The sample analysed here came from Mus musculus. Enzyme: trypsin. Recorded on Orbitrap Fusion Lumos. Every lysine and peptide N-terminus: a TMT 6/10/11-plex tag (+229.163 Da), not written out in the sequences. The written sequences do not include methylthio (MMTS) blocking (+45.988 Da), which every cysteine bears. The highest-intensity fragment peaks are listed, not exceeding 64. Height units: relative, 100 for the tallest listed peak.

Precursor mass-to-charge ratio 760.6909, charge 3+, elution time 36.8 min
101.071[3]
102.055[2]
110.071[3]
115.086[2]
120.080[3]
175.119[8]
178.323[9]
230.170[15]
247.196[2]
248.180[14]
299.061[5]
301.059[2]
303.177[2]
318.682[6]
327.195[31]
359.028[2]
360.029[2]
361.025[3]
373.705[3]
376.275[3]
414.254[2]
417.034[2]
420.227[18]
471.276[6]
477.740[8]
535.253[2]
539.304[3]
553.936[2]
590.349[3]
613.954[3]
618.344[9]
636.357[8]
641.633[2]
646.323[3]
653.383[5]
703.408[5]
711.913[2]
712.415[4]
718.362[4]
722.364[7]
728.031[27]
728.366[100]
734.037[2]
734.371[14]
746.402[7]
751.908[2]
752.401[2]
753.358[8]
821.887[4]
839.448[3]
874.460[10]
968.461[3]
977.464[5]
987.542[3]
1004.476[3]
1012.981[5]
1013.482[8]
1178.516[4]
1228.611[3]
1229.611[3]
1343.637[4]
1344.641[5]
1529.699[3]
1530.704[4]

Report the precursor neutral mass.
Computed: 2279.051 Da. Method: (m/z − 1.00728) × 3.

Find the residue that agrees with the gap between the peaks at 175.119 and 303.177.
Spacing 128.058 -> glutamine (Q), residue mass 128.059.

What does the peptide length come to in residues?
Peptide length = 18 residues.

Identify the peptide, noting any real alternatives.
PSGFQQIGS[Phospho]DDGEPPRQR - secure, 99%

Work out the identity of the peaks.
175.119: y1 | 303.177: y2 | 653.383: y5 | 327.195: y5++ | 839.448: y7 | 420.227: y7++ | 477.740: y8++ | 535.253: y9++ | 414.254: b2 | 471.276: b3 | 618.344: b4 | 746.402: b5 | 874.460: b6 | 987.542: b7 | 539.304: y4-NH3 | 636.357: y5-NH3 | 318.682: y5-NH3++ | 1228.611: b10-H3PO4 | 1343.637: b11-H3PO4 | 1529.699: b13-H3PO4 | 590.349: a4 | 728.031: precursor-H3PO4+++ | 101.071: immonium Q | 102.055: immonium E | 120.080: immonium F | 230.170: whole tag | 1229.611: b10-H3PO4 isotope | 1344.641: b11-H3PO4 isotope | 1530.704: b13-H3PO4 isotope